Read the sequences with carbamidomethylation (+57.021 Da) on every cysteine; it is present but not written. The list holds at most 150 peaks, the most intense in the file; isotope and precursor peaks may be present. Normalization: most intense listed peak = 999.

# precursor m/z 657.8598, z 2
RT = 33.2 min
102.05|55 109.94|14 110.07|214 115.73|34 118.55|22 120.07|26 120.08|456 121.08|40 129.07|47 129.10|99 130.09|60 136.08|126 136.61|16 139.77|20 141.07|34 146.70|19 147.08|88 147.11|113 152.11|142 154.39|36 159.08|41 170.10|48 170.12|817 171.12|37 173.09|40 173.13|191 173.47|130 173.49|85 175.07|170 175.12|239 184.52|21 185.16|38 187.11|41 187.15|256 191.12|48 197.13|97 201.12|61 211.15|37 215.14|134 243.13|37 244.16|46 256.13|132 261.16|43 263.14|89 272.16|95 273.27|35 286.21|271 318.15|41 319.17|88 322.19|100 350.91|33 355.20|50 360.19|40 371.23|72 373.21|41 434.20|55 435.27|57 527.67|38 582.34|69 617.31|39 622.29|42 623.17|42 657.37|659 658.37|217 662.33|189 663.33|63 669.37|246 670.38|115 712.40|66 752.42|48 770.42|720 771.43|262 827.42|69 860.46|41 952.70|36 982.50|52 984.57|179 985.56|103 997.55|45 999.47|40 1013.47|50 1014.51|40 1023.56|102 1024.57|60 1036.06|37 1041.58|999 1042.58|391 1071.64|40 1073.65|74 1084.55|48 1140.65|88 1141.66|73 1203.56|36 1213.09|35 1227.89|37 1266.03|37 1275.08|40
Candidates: {"SSVGK[hydroxyisobutyryl]TSFLFR": "good, 90%"}
Molecular formula: C60H95N15O18; Calculated monoisotopic mass: 1313.6980 Da; Error: +5.4 ppm; Share of listed intensity explained: 43%; Bond coverage: 8 of 10; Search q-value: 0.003; Observed mass: 1313.705 Da
Matched peaks:
y8: 1041.58
y6: 770.42
imm(F): 120.08
y8 isotope: 1042.58
y6 isotope: 771.43
y5: 669.37
y1: 175.12
b2: 175.07
b3-H2O: 256.13
y5 isotope: 670.38
y8-H2O: 1023.56
y2: 322.19
int GK[hydroxyisobutyryl]: 272.16
a2: 147.08
y9: 1140.65
y9 isotope: 1141.66
int VGK[hydroxyisobutyryl]: 371.23
y4: 582.34
y8-H2O isotope: 1024.57
y3: 435.27
y6-H2O: 752.42
int FL: 261.16
int SV: 187.11
int GK[hydroxyisobutyryl]T: 373.21
imm(F) isotope: 121.08

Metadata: Species: Mus musculus. The proteins had been digested by trypsin. The mass spectrometer used was Q Exactive Plus, with HCD as the fragmentation method.